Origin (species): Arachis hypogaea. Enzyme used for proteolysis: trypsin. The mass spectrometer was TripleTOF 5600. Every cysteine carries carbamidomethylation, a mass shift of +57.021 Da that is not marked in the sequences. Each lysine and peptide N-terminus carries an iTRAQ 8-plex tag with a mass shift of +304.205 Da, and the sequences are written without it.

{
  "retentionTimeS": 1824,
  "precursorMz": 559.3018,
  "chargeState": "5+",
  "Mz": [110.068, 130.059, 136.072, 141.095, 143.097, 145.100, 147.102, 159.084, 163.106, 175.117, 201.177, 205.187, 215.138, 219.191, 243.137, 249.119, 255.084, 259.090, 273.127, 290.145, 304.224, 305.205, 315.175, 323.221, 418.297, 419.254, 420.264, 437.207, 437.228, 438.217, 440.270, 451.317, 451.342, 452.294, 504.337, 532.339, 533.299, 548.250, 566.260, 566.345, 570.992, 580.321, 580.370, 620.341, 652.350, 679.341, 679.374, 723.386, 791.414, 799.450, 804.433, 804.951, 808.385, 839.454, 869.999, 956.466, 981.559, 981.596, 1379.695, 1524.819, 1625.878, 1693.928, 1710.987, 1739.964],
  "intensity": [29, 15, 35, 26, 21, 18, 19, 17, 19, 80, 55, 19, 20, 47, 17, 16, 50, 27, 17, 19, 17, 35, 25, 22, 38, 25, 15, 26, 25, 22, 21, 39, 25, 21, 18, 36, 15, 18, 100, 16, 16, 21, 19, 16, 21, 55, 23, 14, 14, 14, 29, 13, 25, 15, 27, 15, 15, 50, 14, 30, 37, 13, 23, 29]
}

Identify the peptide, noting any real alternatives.
EKDEREETLVFEIEFDR
Match probability: 0.99

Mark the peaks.
175.117 y1, 290.145 y2, 437.207 y3, 566.260 y4, 679.341 y5, 808.385 y6, 981.596 b3, 1524.819 b7, 1625.878 b8, 580.321 b9+++, 548.250 y4-H2O, 1379.695 y11-H2O, 804.433 b8-H2O++

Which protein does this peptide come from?
Tyrosinase copper-binding domain-containing protein (Ahy_B03g063269, A0A444ZWU6), residues 464 to 480.

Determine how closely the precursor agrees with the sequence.
Using the theoretical m/z of 559.2971, one obtains an error of +8.5 ppm.

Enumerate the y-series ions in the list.
y1, y2, y3, y4, y5 and y6.

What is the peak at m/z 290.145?
Peak m/z 290.145 -> y2: the last 2 residues (DR), charge 1+.